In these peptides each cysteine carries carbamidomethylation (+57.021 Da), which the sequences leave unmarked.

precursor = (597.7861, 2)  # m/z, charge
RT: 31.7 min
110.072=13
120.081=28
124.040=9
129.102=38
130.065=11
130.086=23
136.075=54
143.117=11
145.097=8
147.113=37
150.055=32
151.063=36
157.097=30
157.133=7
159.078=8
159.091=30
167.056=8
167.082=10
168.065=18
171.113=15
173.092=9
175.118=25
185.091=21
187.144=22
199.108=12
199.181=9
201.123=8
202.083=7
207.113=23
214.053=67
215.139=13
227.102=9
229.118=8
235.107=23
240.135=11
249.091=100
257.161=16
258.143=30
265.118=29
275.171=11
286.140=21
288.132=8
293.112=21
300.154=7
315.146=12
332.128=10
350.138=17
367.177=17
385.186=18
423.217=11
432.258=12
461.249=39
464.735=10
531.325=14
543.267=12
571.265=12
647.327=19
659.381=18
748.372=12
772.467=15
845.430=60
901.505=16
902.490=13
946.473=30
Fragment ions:
147.113 y(1) +K
275.171 y(2) +Q
461.249 y(3) +W
647.327 y(4) +W
748.372 y(5) +T
845.430 y(6) +P
423.217 y(6)^2
946.473 y(7) +T
249.091 b(2) +TM[Oxidation]
350.138 b(3) +T
129.102 y(1)-H2O
130.086 y(1)-NH3
257.161 y(2)-H2O
258.143 y(2)-NH3
464.735 y(7)-H2O^2
185.091 b(2)-CH4SO
286.140 b(3)-CH4SO
332.128 b(3)-H2O
300.154 TPT internal
367.177 PTW-H2O internal
385.186 PTW internal
571.265 PTWW internal
159.091 immonium W
First choice: TM[Oxidation]TPTWWQK
Assignment confidence: 99%
Modifications: oxidation on M2
Chemical formula: C55H79N13O15S
Theoretical neutral mass: 1193.5539 Da
Precursor mass error: +3.1 ppm
Explained intensity: 45%
Bonds covered: 7 of 8
Observed mass: 1193.558 Da
Order taken from the database: T1-M2

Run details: Digestion: trypsin. MS/MS on Q Exactive, fragmentation by HCD.